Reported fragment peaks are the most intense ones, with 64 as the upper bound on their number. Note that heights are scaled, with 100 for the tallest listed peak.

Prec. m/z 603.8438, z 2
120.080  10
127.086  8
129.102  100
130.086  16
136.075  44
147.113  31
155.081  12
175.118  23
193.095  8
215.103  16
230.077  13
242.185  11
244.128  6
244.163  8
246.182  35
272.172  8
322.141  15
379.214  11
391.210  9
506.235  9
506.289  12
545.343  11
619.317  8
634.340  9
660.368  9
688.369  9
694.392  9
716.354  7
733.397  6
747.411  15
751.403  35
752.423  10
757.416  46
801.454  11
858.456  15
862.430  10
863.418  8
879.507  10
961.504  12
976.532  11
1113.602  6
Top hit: VDLKGPHVDVK (99%)
Modified residues: none
Monoisotopic mass: 1205.6768 Da
Error: -3.1 ppm
Bond coverage: 7 of 10
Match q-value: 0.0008
Measured neutral mass: 1205.673 Da
Fragment annotation: y1-H2O+ at 129.102, y1-NH3+ at 130.086, y1+ at 147.113, b2+ at 215.103, y2+ at 246.182, int. GPHV at 391.210, y6+ at 694.392, y7-H2O+ at 733.397, b7+ at 747.411, y7+ at 751.403, y8+ at 879.507, b9+ at 961.504

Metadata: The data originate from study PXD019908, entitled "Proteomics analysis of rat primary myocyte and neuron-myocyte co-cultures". The sample was taken from Rattus norvegicus. Protein digestion was performed with trypsin. Instrument = Q Exactive.